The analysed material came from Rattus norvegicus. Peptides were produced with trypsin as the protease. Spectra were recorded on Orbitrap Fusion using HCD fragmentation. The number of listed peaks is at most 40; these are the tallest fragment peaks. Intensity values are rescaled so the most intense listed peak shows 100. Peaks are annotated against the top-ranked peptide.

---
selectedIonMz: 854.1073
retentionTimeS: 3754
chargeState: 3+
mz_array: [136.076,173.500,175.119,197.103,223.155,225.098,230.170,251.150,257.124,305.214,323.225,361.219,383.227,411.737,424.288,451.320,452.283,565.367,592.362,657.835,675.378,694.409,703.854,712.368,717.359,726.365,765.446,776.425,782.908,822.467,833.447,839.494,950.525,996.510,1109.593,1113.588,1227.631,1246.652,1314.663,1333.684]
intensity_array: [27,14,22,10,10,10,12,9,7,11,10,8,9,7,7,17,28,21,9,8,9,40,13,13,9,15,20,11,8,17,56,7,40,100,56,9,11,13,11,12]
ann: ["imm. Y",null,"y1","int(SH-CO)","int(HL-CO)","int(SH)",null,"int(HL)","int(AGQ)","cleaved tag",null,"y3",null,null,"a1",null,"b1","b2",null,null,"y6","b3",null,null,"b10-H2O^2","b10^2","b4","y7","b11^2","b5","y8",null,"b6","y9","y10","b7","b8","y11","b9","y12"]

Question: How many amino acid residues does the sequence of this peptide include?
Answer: It has 20 residues.

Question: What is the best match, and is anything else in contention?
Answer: [TMTpro]-FIEAGQYNSHLYGTSVQSVR (very high, 99%)

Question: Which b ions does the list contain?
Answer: b1, b2, b3, b4, b5, b6, b7, b8, b9, b10 and b11.

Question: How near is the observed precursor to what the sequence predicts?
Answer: A theoretical m/z of 854.1087 puts the error at -1.6 ppm.

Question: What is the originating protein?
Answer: Disks large homolog 4 (Dlg4, P31016), residues 598 to 617 (other genes whose proteins hold it: 1).

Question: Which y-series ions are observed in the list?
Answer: y1, y3, y6, y7, y8, y9, y10, y11 and y12.